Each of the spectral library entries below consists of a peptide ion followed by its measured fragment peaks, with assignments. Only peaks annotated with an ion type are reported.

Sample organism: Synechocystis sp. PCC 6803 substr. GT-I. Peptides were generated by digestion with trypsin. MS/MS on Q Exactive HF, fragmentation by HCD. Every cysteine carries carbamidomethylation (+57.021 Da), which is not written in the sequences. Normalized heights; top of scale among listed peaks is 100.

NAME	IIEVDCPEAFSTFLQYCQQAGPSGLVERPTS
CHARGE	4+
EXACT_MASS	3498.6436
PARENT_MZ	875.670
242.113 (int. 7) "internal-GPS"
242.150 (int. 8) "internal-LQ"
257.125 (int. 8) "internal-QQ"
289.096 (int. 13) "internal-CQ"
292.129 (int. 9) "internal-QY"
298.140 (int. 8) "internal-PEA"
324.101 (int. 7) "internal-YC"
356.218 (int. 23) "b3"
417.155 (int. 11) "internal-CQQ"
452.159 (int. 8) "internal-QYC"
455.288 (int. 8) "b4"
460.251 (int. 21) "y4"
488.192 (int. 5) "internal-CQQA"
521.780 (int. 30) "y10^2"
541.285 (int. 5) "y11-H2O^2"
550.292 (int. 13) "y11^2"
570.314 (int. 9) "b5"
580.218 (int. 8) "internal-QYCQ"
589.294 (int. 51) "y5"
688.362 (int. 61) "y6"
730.343 (int. 22) "b6"
793.882 (int. 5) "y15^2"
801.448 (int. 17) "y7"
858.469 (int. 42) "y8"
930.444 (int. 10) "y17-H2O^2"
939.445 (int. 7) "y17^2"
945.501 (int. 24) "y9"
956.437 (int. 13) "b8"
1027.477 (int. 33) "b9"
1042.554 (int. 71) "y10"
1081.564 (int. 7) "y11-H2O"
1099.575 (int. 100) "y11"
1170.612 (int. 52) "y12"
1174.545 (int. 17) "b10"
1243.563 (int. 7) "b11-H2O"
1298.669 (int. 15) "y13"
1344.614 (int. 13) "b12-H2O"
1362.624 (int. 5) "b12"
1426.729 (int. 10) "y14"
1586.762 (int. 7) "y15"
1749.831 (int. 6) "y16"
P(correct): 0.99

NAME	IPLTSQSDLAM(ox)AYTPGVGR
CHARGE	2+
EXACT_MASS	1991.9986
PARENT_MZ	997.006
175.119 (int. 7) "y1"
183.149 (int. 32) "a2"
211.144 (int. 43) "b2"
215.139 (int. 2) "internal-LT"
232.140 (int. 21) "y2"
294.181 (int. 9) "internal-PLT-H2O"
306.218 (int. 2) "b3-H2O"
312.192 (int. 17) "internal-PLT"
324.228 (int. 11) "b3"
388.231 (int. 7) "y4"
397.281 (int. 5) "a4"
399.224 (int. 5) "internal-PLTS"
407.266 (int. 6) "b4-H2O"
425.276 (int. 16) "b4"
485.283 (int. 100) "y5"
494.298 (int. 7) "b5-H2O"
512.309 (int. 3) "b5"
527.283 (int. 7) "internal-PLTSQ"
569.304 (int. 4) "y6-NH3"
586.331 (int. 41) "y6"
614.315 (int. 3) "internal-PLTSQS"
622.356 (int. 5) "b6-H2O"
640.367 (int. 10) "b6"
709.387 (int. 3) "b7-H2O"
727.396 (int. 5) "b7"
749.392 (int. 22) "y7"
820.432 (int. 22) "y8"
824.417 (int. 5) "b8-H2O"
842.426 (int. 22) "b8"
903.470 (int. 11) "y9-CH4SO"
908.466 (int. 10) "y18-CH4SO^2"
927.517 (int. 3) "a9"
931.459 (int. 6) "y18-H2O^2"
931.960 (int. 9) "y18-NH3^2"
940.465 (int. 22) "y18^2"
955.508 (int. 8) "b9"
956.509 (int. 9) "b9 13C"
965.008 (int. 28) "p-CH4SO^2"
967.467 (int. 19) "y9"
974.506 (int. 15) "y10-CH4SO"
988.003 (int. 8) "p-H2O^2"
1026.548 (int. 6) "b10"
1038.504 (int. 27) "y10"
1087.592 (int. 11) "y11-CH4SO"
1151.589 (int. 16) "y11"
1173.585 (int. 3) "b11"
1202.615 (int. 6) "y12-CH4SO"
1203.621 (int. 7) "y12-CH4SO 13C"
1244.618 (int. 4) "b12"
1266.614 (int. 13) "y12"
1289.650 (int. 19) "y13-CH4SO"
1335.635 (int. 3) "y13-H2O"
1353.648 (int. 30) "y13"
1407.676 (int. 4) "b13"
1417.713 (int. 8) "y14-CH4SO"
1481.703 (int. 17) "y14"
1490.717 (int. 4) "b14-H2O"
1504.735 (int. 14) "y15-CH4SO"
1508.732 (int. 4) "b14"
1509.729 (int. 5) "b14 13C"
1550.728 (int. 2) "y15-H2O"
1568.741 (int. 25) "y15"
1605.791 (int. 11) "b15"
1669.785 (int. 22) "y16"
1718.873 (int. 8) "y17-CH4SO"
1782.875 (int. 10) "y17"
P(correct): 0.99

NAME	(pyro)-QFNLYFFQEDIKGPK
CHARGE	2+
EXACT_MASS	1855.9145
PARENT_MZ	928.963
129.102 (int. 3) "y1-H2O"
136.076 (int. 9) "Y immonium"
231.112 (int. 3) "a2"
244.166 (int. 2) "y2"
249.160 (int. 7) "internal-LY-CO"
259.107 (int. 8) "b2"
262.118 (int. 2) "internal-FN"
277.154 (int. 4) "internal-LY"
283.143 (int. 3) "internal-YF-CO"
301.186 (int. 14) "y3"
311.138 (int. 4) "internal-YF"
373.151 (int. 100) "b3"
429.280 (int. 8) "y4"
458.240 (int. 33) "a4"
486.235 (int. 58) "b4"
542.364 (int. 8) "y5"
604.817 (int. 8) "y10^2"
621.302 (int. 3) "a5"
649.299 (int. 16) "b5"
657.392 (int. 3) "y6"
686.351 (int. 4) "y11^2"
786.437 (int. 16) "y7"
796.363 (int. 10) "b6"
896.477 (int. 3) "y8-H2O"
897.463 (int. 7) "y8-NH3"
914.493 (int. 19) "y8"
1061.562 (int. 40) "y9"
1191.607 (int. 2) "y10-NH3"
1208.632 (int. 65) "y10"
1353.673 (int. 2) "y11-H2O"
1371.695 (int. 29) "y11"
P(correct): 0.99

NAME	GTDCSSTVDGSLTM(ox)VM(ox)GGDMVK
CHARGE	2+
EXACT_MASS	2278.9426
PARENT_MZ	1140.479
246.181 (int. 9) "y2"
248.071 (int. 5) "internal-CS"
256.093 (int. 12) "b3-H2O"
274.104 (int. 5) "b3"
276.065 (int. 14) "internal-DC"
363.098 (int. 5) "internal-DCS"
377.112 (int. 4) "internal-TDC"
377.222 (int. 14) "y3"
416.124 (int. 3) "b4-H2O"
434.134 (int. 16) "b4"
492.247 (int. 6) "y4"
503.155 (int. 13) "b5-H2O"
521.166 (int. 22) "b5"
549.270 (int. 5) "y5"
590.187 (int. 16) "b6-H2O"
606.291 (int. 55) "y6"
608.198 (int. 11) "b6"
689.330 (int. 11) "y7-CH4SO"
691.235 (int. 16) "b7-H2O"
709.249 (int. 4) "b7"
753.326 (int. 51) "y7"
780.318 (int. 4) "a8"
788.397 (int. 11) "y8-CH4SO"
790.305 (int. 37) "b8-H2O"
808.313 (int. 4) "b8"
852.393 (int. 27) "y8"
905.335 (int. 4) "b9-H2O"
923.343 (int. 9) "b9"
935.438 (int. 20) "y9-CH4SO"
999.431 (int. 26) "y9"
1036.482 (int. 27) "y10-CH4SO"
1049.381 (int. 8) "b11-H2O"
1100.478 (int. 43) "y10"
1149.563 (int. 18) "y11-CH4SO"
1180.473 (int. 3) "b12"
1213.565 (int. 28) "y11"
1236.592 (int. 13) "y12-CH4SO"
1263.518 (int. 3) "b13-H2O"
1293.617 (int. 50) "y13-CH4SO"
1300.596 (int. 12) "y12"
1339.598 (int. 3) "y13-H2O"
1357.619 (int. 60) "y13"
1408.645 (int. 87) "y14-CH4SO"
1454.638 (int. 4) "y14-H2O"
1472.645 (int. 100) "y14"
1507.717 (int. 30) "y15-CH4SO"
1553.689 (int. 4) "y15-H2O"
1571.713 (int. 38) "y15"
1608.765 (int. 31) "y16-CH4SO"
1654.744 (int. 3) "y16-H2O"
1672.764 (int. 23) "y16"
1695.795 (int. 13) "y17-CH4SO"
1759.799 (int. 25) "y17"
1846.821 (int. 12) "y18"
P(correct): 0.99

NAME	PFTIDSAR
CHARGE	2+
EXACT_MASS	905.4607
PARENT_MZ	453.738
70.066 (int. 100) "P immonium"
74.061 (int. 8) "T immonium"
86.097 (int. 15) "L/I immonium"
120.081 (int. 6) "F immonium"
175.119 (int. 7) "y1"
187.144 (int. 1) "internal-TI-CO"
215.139 (int. 1) "internal-TI"
217.134 (int. 49) "a2"
245.128 (int. 18) "b2"
249.124 (int. 1) "internal-FT"
328.164 (int. 2) "b3-H2O"
333.188 (int. 14) "y3"
346.176 (int. 5) "b3"
396.205 (int. 2) "y7-H2O^2"
431.187 (int. 1) "y4-NH3"
444.733 (int. 7) "p-H2O^2"
448.217 (int. 11) "y4"
561.299 (int. 10) "y5"
662.347 (int. 34) "y6"
809.417 (int. 9) "y7"
P(correct): 0.99

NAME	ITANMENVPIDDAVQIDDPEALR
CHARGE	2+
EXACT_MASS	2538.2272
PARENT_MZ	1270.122
175.119 (int. 3) "y1"
215.139 (int. 2) "b2"
246.091 (int. 1) "internal-NM"
287.135 (int. 2) "internal-TAN"
288.203 (int. 2) "y2"
359.240 (int. 3) "y3"
375.134 (int. 3) "internal-NME"
400.219 (int. 3) "b4"
418.175 (int. 2) "internal-TANM"
446.170 (int. 1) "internal-ANME"
474.202 (int. 2) "internal-MENV"
489.178 (int. 2) "internal-NMEN"
512.237 (int. 1) "internal-PIDDA"
514.231 (int. 2) "b5-NH3"
531.260 (int. 3) "b5"
585.336 (int. 48) "y5"
611.303 (int. 2) "internal-PIDDAV"
660.303 (int. 3) "b6"
700.363 (int. 11) "y6"
756.333 (int. 1) "b7-H2O"
757.320 (int. 5) "b7-NH3"
774.346 (int. 5) "b7"
815.390 (int. 9) "y7"
833.918 (int. 1) "y15^2"
845.421 (int. 1) "a8"
855.403 (int. 4) "b8-H2O"
856.389 (int. 10) "b8-NH3"
873.414 (int. 15) "b8"
928.473 (int. 7) "y8"
1038.515 (int. 1) "y9-H2O"
1039.511 (int. 2) "y9-NH3"
1056.533 (int. 10) "y9"
1155.599 (int. 4) "y10"
1226.639 (int. 7) "y11"
1341.666 (int. 6) "y12"
1456.694 (int. 7) "y13"
1569.780 (int. 2) "y14"
1648.822 (int. 3) "y15-H2O"
1649.815 (int. 4) "y15-NH3"
1666.831 (int. 100) "y15"
1765.899 (int. 6) "y16"
1879.944 (int. 7) "y17"
1991.973 (int. 1) "y18-NH3"
2008.990 (int. 4) "y18"
2140.024 (int. 1) "y19"
P(correct): 0.99